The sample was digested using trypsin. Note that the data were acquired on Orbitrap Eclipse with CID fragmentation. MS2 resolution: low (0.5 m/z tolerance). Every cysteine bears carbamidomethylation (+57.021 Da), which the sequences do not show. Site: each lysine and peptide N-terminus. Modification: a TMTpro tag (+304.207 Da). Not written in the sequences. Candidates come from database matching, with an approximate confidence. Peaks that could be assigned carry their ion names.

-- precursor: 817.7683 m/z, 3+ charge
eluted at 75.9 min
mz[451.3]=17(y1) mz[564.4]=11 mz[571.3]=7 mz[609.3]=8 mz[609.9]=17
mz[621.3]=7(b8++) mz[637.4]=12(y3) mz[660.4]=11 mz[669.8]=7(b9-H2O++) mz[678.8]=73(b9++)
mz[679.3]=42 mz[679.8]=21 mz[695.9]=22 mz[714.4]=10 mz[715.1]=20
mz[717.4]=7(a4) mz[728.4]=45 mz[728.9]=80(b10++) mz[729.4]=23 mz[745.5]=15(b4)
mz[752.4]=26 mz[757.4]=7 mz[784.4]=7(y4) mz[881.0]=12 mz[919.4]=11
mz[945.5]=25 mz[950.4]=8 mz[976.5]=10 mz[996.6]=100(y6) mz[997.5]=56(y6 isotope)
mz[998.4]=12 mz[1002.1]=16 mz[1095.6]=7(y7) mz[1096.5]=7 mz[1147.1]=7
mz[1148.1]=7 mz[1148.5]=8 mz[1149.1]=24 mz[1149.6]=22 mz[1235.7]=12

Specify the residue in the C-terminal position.
Lysine, i.e. K.

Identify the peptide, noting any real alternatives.
VILDEHETDVPDFGEK
Estimated confidence: very high, 99%

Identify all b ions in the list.
b4, b8, b9 and b10.

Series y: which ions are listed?
y1, y3, y4, y6 and y7.